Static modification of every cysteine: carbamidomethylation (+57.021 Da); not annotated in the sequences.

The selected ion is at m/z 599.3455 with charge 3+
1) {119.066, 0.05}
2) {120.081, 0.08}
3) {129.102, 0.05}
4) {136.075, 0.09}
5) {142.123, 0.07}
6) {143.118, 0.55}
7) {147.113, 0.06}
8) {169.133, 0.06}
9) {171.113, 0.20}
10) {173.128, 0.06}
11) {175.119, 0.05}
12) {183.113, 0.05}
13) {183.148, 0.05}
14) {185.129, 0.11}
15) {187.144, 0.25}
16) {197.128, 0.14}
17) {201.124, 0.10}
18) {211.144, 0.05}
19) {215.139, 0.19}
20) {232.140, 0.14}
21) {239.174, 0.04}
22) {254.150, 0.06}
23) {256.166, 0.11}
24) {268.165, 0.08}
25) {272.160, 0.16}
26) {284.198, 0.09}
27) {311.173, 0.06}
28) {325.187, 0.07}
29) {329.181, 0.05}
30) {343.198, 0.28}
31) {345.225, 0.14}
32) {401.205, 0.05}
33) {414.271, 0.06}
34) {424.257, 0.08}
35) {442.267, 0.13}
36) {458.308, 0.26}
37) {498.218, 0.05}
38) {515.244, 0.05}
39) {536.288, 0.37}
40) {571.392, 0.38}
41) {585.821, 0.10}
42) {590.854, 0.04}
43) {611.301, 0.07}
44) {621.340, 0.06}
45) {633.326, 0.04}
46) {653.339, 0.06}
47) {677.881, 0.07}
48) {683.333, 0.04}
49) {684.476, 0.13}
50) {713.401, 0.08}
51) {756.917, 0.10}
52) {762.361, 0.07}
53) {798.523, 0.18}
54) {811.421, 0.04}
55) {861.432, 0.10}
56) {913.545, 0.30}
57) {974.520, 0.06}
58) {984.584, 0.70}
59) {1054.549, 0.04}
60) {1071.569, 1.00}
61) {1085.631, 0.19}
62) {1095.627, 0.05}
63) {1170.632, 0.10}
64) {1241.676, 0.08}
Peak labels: y1 +K at 147.11, y5 at 633.33, y6 +E at 762.36, y7 +V at 861.43, y8 +L at 974.52, y9 +P at 1071.57, y9++ at 536.29, y10 +V at 1170.63, y10++ at 585.82, y11 +A at 1241.68, y11++ at 621.34, y12++ +L at 677.88, y13++ +A at 713.40, y14++ +S at 756.92, b2 +GI at 171.11, b3 +I at 284.20, b5 +SA at 442.27, y1-H2O at 129.10, y9-NH3 at 1054.55, b5-H2O at 424.26, a2 at 143.12, a5 at 414.27, internal ISA-H2O at 254.15, internal ALA at 256.17, internal AVP at 268.17, internal ISA at 272.16, internal SALA at 343.20
Plausible peptides:
1. GIISALAVPLVEEDKNK [very strong]
Mods: none; Formula: C80H138N20O26; Monoisotopic mass: 1795.0091 Da; Mass error: +3.1 ppm; Share of listed intensity explained: 48%; Bonds covered: 12 of 16; Observed mass: 1795.015 Da; Stretches of unproven order: G1-I2, E13-N16
Probably mixed in: LTADNLLLLGR (2+), giving y1 at 175.12, b2 at 215.14, y2 at 232.14, y3 at 345.23, b4 at 401.21, y4 at 458.31, b5 at 515.24, y5 at 571.39, y6 at 684.48, y7 at 798.52, y8 at 913.55, y9 at 984.58, y10 at 1085.63

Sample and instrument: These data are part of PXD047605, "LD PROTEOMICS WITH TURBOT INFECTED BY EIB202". This one is from Scophthalmus maximus. Sample details: material: liver lipid droplets; time: 48 hours post-injection; treatment: PBS injection (control). Enzyme used for proteolysis: trypsin. Tandem mass spectra were obtained on Q Exactive HF by means of HCD fragmentation.